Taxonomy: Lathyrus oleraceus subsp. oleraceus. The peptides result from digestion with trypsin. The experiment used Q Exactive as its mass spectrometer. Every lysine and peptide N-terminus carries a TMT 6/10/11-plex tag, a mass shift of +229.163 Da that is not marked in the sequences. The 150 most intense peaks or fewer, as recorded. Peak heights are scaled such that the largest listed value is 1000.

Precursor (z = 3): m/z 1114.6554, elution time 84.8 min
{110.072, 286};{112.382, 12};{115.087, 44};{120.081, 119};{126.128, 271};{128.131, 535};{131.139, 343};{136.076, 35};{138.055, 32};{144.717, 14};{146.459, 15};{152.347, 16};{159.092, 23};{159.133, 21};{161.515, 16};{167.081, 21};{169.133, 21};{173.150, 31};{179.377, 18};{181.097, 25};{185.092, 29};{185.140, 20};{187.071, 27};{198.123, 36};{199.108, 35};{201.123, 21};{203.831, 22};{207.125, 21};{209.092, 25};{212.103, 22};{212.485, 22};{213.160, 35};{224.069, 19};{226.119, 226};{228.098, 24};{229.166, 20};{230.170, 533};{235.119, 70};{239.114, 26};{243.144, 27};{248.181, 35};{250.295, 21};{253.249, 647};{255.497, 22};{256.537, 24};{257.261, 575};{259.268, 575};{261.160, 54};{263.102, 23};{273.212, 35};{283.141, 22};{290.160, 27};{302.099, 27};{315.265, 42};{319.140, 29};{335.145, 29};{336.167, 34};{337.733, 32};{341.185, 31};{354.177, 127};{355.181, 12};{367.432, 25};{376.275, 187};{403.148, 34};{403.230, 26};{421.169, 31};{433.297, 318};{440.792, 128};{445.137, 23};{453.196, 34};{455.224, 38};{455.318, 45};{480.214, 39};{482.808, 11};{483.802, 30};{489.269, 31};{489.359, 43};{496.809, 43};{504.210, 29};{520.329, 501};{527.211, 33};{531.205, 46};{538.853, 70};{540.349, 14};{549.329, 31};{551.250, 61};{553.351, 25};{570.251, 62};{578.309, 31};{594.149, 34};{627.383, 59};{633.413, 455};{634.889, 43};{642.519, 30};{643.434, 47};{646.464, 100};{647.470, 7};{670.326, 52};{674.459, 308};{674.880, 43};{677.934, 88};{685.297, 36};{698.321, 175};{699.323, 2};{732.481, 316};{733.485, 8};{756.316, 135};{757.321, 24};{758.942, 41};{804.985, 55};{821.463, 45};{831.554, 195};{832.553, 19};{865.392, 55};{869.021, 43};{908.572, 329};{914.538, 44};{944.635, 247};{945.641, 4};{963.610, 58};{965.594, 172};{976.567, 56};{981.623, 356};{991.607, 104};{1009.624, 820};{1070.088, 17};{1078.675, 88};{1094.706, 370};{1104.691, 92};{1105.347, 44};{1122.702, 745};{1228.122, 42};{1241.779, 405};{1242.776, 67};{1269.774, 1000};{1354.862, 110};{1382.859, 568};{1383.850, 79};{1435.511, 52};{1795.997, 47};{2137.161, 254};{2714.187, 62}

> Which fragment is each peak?
b7 1269.77; b5 1009.62; b6 1122.70; b8 1382.86; reporter 128.13; whole tag 230.17; y3 520.33; y4 633.41; a7 1241.78; a6 1094.71; a5 981.62; reporter 131.14; b4 908.57; y2 433.30; y5 732.48; b2 674.46; Imm-H 110.07; reporter 126.13; y7 944.64; internal-PQ 226.12; y6 831.55; y1 376.28; internal-PQQ 354.18; Imm-F 120.08; a8 1354.86; b5-H2O 991.61; a2 646.46; b6-H2O 1104.69; b8 isotope 1383.85; internal-PH 235.12; a7 isotope 1242.78; internal-PQQTD 570.25; internal-IF 261.16; internal-KP 455.32; internal-PQQT 455.22; internal-PQ-CO 198.12; internal-LV 213.16; internal-PHT 336.17; internal-TDAD 403.15; b2^2+ 337.73; internal-DFIL 489.27; internal-DAD 302.10; internal-DA 187.07; internal-HT 239.11; internal-DF 263.10; internal-PH-CO 207.13; internal-LS 201.12; y6 isotope 832.55; internal-PQQ isotope 355.18; y5 isotope 733.49; a2 isotope 647.47; y7 isotope 945.64

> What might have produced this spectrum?
SKPHTIFLPQQTDADFILVVLSGK
Estimated probability: 99%

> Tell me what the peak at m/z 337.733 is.
The peak at m/z 337.733 comes from b2^2+, that is, the first 2 residues (SK), charge 2+.

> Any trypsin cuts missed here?
Missed cleavages: none.

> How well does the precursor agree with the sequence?
The theoretical m/z is 1114.6529, which gives an error of +2.3 ppm.